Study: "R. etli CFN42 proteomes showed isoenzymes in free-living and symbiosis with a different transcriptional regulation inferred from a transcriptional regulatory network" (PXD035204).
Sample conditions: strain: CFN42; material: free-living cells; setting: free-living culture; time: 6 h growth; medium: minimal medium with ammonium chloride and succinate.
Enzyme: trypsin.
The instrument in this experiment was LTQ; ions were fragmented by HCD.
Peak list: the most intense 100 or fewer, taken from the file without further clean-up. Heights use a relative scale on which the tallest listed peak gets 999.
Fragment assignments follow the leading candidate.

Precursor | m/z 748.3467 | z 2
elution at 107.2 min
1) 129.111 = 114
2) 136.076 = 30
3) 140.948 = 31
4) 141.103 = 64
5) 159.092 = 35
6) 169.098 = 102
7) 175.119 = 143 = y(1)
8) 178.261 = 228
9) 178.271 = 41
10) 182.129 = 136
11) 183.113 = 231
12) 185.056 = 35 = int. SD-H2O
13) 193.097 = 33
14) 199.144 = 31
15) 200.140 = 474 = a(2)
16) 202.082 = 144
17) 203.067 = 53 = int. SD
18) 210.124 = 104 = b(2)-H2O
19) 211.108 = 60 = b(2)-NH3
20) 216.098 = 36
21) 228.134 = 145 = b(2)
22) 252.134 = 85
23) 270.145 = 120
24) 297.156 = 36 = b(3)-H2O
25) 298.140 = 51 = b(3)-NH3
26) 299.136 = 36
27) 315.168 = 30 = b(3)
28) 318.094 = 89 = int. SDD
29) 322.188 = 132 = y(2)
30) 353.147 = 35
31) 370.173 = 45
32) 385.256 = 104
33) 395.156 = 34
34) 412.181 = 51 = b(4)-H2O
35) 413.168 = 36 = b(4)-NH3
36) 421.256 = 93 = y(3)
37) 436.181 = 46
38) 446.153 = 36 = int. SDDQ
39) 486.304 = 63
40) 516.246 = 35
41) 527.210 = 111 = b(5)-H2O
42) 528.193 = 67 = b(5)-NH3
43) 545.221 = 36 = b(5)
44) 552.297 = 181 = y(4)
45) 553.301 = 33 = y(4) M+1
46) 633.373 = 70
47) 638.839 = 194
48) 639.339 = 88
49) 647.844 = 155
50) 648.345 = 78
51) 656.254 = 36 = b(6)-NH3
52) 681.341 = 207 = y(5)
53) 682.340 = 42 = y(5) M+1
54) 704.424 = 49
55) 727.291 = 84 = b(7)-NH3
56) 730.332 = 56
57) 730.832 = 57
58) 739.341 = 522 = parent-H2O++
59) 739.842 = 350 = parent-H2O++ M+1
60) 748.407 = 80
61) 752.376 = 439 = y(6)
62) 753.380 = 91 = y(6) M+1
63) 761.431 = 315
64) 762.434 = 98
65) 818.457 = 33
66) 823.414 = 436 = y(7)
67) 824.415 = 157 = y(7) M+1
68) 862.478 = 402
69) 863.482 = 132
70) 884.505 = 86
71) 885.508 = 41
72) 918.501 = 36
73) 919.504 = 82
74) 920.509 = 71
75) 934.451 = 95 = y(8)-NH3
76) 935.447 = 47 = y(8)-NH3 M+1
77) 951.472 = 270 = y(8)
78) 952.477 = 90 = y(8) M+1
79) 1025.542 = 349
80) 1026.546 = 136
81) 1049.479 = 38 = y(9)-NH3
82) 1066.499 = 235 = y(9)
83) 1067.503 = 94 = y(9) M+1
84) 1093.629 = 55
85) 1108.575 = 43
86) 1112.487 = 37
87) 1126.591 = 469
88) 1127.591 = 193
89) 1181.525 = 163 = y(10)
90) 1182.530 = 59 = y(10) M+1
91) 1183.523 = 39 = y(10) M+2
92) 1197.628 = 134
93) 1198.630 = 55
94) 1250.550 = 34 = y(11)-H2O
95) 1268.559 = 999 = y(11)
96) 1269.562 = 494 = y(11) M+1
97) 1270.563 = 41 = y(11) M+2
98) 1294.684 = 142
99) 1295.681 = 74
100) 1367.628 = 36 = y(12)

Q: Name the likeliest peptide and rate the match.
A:
#1 QVSDDQAAEMVFR (confidence 0.99)